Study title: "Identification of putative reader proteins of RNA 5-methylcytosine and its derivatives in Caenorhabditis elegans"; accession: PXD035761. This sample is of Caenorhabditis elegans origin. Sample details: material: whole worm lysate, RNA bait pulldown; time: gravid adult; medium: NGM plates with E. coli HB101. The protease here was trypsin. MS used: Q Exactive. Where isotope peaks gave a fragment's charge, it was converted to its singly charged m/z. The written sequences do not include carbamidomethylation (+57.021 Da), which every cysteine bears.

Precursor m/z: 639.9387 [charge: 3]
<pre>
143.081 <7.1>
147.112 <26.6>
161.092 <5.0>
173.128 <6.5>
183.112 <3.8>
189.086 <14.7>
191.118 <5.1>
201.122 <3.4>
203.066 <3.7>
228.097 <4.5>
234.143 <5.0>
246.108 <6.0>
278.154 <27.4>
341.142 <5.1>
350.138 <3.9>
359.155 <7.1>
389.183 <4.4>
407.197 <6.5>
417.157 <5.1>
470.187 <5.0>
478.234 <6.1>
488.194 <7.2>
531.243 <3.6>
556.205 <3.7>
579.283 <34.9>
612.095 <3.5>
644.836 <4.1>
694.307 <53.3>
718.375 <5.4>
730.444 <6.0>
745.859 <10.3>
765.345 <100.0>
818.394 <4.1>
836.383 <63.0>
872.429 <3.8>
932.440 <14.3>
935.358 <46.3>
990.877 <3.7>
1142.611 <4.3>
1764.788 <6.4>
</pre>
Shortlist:
* TSIDNSSDDFAAN(+0.98)TAEMK (secure)
PTMs: deamidation on N13
Formula: C77H120N20O35S
Share of listed intensity explained: 78%
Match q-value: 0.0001
Protein: Probable methylcrotonoyl-CoA carboxylase beta chain, mitochondrial (mccc-2, P34385)
Residues: 78-95
Species: Caenorhabditis elegans
Measured neutral mass: 1916.794 Da
Residues whose order the peaks leave open: T1-S2, I3-N5, S6-D9
Peak labels:
- y1, 147.11
- y2, 278.15
- y3, 407.20
- y4, 478.23
- y5, 579.28
- y6, 694.31
- y7, 765.35
- y8, 836.38
- b2, 189.09
- b5, 531.24
- b9, 935.36
- y3-H2O, 389.18
- a2, 161.09
- int AA, 143.08
- int SI-CO, 173.13
- int SI-H2O, 183.11
- int SI, 201.12
- int SD, 203.07
- int AAN(+0.98)T, 359.16